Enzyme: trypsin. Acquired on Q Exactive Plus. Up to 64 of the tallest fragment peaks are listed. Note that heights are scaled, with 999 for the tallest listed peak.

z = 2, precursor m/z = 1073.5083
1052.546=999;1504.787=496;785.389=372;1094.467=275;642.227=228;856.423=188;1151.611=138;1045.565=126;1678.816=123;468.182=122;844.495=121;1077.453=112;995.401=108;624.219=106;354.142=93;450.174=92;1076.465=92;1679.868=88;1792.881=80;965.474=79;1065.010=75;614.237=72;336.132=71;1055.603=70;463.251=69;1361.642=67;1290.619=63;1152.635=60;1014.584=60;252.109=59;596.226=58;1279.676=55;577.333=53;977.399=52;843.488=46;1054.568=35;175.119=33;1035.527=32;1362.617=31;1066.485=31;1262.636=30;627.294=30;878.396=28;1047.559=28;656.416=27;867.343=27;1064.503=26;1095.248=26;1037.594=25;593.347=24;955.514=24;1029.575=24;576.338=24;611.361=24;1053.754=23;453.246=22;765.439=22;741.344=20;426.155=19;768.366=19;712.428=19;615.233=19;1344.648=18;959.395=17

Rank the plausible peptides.
ESHNC[+71.0371]PQQVPVAPGQEAQR (90%)

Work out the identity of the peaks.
{"y1": 175.119, "y7": 785.389, "y8": 856.423, "y10": 1052.546, "y11": 1151.611, "y12": 1279.676, "y14": 1504.787, "y15": 1678.816, "y16": 1792.881, "y17²⁺": 965.474, "b3": 354.142, "b4": 468.182, "b5": 642.227, "b7": 867.343, "b8": 995.401, "b9": 1094.467, "b12": 1361.642, "y7-NH3": 768.366, "y10-NH3": 1035.527, "y12-NH3": 1262.636, "b3-H2O": 336.132, "b4-H2O": 450.174, "b5-H2O": 624.219, "b8-H2O": 977.399, "b9-H2O": 1076.465, "b9-NH3": 1077.453, "b16-NH3²⁺": 878.396, "a5": 614.237, "p-H2O²⁺": 1064.503, "p-NH3²⁺": 1065.010, "HN internal": 252.109, "HNC[+71.0371] internal": 426.155, "PQQV internal": 453.246}

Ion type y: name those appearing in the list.
y1, y7, y8, y10, y11, y12, y14, y15, y16 and y17.

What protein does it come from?
Serine/threonine-protein kinase Nek8 (Nek8, Q91ZR4), residues 487 to 505.

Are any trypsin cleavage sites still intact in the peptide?
No missed cleavages.

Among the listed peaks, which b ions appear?
b3, b4, b5, b7, b8, b9 and b12.